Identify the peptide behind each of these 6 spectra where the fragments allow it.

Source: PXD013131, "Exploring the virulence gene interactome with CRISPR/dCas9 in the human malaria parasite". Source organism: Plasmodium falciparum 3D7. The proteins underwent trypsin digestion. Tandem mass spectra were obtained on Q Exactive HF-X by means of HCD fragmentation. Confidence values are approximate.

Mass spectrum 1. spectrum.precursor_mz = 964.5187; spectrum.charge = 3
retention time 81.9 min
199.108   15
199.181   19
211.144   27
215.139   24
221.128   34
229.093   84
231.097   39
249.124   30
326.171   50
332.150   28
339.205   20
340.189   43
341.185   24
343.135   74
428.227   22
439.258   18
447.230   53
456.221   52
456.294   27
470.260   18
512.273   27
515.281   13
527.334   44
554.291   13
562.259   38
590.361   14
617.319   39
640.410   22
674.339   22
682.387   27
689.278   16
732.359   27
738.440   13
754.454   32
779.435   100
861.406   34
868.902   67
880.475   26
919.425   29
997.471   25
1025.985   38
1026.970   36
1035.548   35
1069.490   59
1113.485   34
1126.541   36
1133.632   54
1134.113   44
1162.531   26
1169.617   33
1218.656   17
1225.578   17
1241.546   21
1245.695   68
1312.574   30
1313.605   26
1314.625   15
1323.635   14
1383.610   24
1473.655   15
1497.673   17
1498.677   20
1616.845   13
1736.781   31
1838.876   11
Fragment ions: y10 at 1035.548, y12 at 1245.695, y15 at 1616.845, y21 2+ at 1133.632, y23 2+ at 1218.656, b2 at 229.093, b3 at 343.135, b4 at 456.221, y4-NH3 at 447.230, y5-CH4SO at 515.281, y5-NH3 at 562.259, a4 at 428.227, int. PIQ at 339.205
Matches:
#1 NNNIVAPTPIQIQGWPIALSGKDM[Oxidation]IGK 40%
#2 something else 60%

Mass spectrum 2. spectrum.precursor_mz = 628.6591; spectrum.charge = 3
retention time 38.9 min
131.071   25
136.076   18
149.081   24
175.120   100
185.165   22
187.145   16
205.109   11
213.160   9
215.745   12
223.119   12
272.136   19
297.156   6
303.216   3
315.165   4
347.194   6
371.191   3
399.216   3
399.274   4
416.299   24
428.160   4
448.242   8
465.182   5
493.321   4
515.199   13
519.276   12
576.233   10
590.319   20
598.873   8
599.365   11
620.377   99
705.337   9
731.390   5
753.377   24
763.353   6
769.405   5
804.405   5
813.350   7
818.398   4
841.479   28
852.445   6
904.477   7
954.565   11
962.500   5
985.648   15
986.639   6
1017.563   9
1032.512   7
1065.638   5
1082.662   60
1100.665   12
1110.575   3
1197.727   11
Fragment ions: y3 at 347.194, y4 at 448.242, y5 at 519.276, y6 at 590.319, y7 at 753.377, y8 at 852.445, b7 at 731.390, b10 at 1032.512, b15 2+ at 769.405, a2 at 187.145, immonium Y at 136.076
Matches:
#1 TLKGETTTEAVYAATAEK 40%
#2 something else 60%

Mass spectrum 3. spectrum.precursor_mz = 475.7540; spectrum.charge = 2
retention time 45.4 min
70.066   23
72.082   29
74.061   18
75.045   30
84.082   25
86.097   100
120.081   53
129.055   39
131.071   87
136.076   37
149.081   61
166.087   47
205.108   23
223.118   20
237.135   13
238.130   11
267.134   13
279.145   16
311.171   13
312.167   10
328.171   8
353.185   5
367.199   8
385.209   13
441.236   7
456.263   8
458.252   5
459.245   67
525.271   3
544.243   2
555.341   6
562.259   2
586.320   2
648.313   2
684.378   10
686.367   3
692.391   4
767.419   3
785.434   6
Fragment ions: y1 at 166.087, y2 at 267.134, b4 at 456.263, b5 at 555.341, b6 at 684.378, b7 at 785.434, b7-H2O at 767.419, int. PMV at 328.171, immonium P at 70.066, immonium V at 72.082, immonium T at 74.061, immonium K-NH3 at 84.082, immonium F at 120.081
Matches:
#1 KPMVVETF 65%
#2 something else 35%

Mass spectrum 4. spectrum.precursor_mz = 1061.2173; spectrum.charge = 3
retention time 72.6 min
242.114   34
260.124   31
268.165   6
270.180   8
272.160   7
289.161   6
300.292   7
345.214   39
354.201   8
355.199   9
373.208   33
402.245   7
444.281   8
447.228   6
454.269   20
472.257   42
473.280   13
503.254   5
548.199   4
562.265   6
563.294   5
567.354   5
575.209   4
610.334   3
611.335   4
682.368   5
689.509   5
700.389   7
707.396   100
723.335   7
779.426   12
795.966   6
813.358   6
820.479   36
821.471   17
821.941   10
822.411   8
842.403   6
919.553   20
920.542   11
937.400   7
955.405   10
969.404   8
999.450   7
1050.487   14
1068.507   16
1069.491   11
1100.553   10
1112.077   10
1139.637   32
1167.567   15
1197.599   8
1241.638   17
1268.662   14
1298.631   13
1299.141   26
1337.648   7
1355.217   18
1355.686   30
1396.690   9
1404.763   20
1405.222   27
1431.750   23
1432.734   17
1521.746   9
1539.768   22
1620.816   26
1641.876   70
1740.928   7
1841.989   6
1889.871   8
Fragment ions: y2 at 289.161, y3 at 402.245, y4 at 473.280, y5 at 610.334, y6 at 707.396, y6 2+ at 354.201, y7 at 820.479, y8 at 919.553, y10 at 1139.637, y11 at 1268.662, y12 at 1431.750, y14 at 1641.876, y15 at 1740.928, y16 at 1841.989, y22 2+ at 1197.599, y24 2+ at 1298.631, b3 at 260.124, b4 at 373.208, b7 at 700.389, b16 at 1539.768, b3-H2O at 242.114, b4-H2O at 355.199, b5-H2O at 454.269, b6-H2O at 567.354, b7-H2O at 682.368, b16-H2O at 1521.746, a4 at 345.214, int. GIV at 270.180, int. TGI at 272.160, int. PIYE at 503.254, int. PIYEGY at 723.335, y5 isotope at 611.335, y24 2+ isotope at 1299.141
Matches:
#1 TTGIVLDSGDGVSHTVPIYEGYVLPHAINR via the M+1 peak 99%
Mods: none
Order not shown by the fragments: T1-G3, V5-L6, G9-H14, P17-I18, G21-Y22, N29-R30

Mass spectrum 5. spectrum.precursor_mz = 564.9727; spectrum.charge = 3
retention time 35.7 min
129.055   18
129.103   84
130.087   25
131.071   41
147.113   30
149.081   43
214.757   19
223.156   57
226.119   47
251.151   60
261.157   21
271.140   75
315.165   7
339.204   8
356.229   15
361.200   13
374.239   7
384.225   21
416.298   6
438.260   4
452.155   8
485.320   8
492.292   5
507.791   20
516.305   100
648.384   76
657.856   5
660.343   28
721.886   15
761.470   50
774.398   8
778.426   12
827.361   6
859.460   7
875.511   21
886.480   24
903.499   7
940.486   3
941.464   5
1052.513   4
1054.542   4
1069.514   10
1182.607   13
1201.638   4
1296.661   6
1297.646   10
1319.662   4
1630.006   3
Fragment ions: y1 at 147.113, y2 at 261.157, y3 at 374.239, y10 at 1201.638, y11 2+ at 657.856, y12 2+ at 721.886, y13 2+ at 778.426, b2 at 251.151, b4 at 492.292, b11 at 1319.662, b11 2+ at 660.343, y1-H2O at 129.103, y1-NH3 at 130.087, y3-H2O at 356.229, b3-H2O at 361.200, a2 at 223.156
Matches:
#1 HIQLAVR[Methyl]NDEELNK 30%
#2 HIQLAVRND[Methyl]EELNK 25%
#3 HIQLAVRNDE[Methyl]ELNK 15%
#4 HIQLAVRNDEE[Methyl]LNK 15%
The peaks do not settle the modification site.

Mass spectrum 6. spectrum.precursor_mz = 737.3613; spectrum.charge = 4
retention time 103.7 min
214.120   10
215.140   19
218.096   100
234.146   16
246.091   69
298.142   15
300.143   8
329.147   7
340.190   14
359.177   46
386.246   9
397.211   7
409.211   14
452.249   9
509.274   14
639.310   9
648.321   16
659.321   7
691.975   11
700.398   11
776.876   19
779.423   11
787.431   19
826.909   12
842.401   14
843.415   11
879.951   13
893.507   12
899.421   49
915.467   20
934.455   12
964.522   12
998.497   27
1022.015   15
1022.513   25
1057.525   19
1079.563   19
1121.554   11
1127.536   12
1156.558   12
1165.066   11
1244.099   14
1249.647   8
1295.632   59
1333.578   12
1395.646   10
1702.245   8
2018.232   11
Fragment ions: y2 at 234.146, y4 at 452.249, y5 at 509.274, y8 at 842.401, y9 at 899.421, y10 at 998.497, y11 at 1127.536, y13 at 1295.632, y13 2+ at 648.321, y20 2+ at 1022.015, y21 2+ at 1057.525, y22 2+ at 1121.554, y23 2+ at 1165.066, y25 2+ at 1244.099, b2 at 246.091, b3 at 359.177, y13-H2O 2+ at 639.310, y23-NH3 2+ at 1156.558, a2 at 218.096, int. VGG at 214.120, int. IT at 215.140, int. PAE at 298.142, int. VPAE at 397.211, y20 2+ isotope at 1022.513
Matches:
#1 NMITGTSQADVALLVVPAEVGGFEGAFSK plus a calcium ion in place of two protons (+37.947 Da), site not determined 90%